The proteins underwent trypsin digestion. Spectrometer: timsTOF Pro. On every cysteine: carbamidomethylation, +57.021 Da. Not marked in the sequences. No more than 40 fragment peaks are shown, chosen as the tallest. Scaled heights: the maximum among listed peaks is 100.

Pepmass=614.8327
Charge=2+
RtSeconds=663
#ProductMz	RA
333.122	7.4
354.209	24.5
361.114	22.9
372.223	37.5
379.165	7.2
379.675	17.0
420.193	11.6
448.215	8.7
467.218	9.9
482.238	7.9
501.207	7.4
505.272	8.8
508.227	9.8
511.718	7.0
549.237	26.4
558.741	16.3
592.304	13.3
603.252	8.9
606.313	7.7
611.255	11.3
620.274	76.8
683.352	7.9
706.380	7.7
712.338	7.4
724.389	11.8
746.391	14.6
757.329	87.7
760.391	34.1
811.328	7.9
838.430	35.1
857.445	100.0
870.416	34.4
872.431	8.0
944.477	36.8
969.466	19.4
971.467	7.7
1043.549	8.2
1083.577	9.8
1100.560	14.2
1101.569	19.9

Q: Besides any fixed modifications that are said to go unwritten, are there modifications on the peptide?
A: No, none to report.

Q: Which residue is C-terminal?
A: Lysine, K.

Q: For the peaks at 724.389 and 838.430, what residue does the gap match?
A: It works out to 114.041, which fits asparagine (N) (residue mass 114.043).

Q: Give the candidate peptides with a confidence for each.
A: KGVSPPASNMLK [near certain]

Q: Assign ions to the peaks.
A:
505.272: y4
592.304: y5
760.391: y7
857.445: y8
944.477: y9
1043.549: y10
1100.560: y11
372.223: b4
724.389: b8
838.430: b9
969.466: b10
354.209: b4-H2O
706.380: b8-H2O
606.313: prec-NH3^2+
467.218: int PPASN
501.207: int PASNM

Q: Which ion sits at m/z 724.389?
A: The ion b8 accounts for m/z 724.389: the first 8 residues (KGVSPPAS), charge 1+.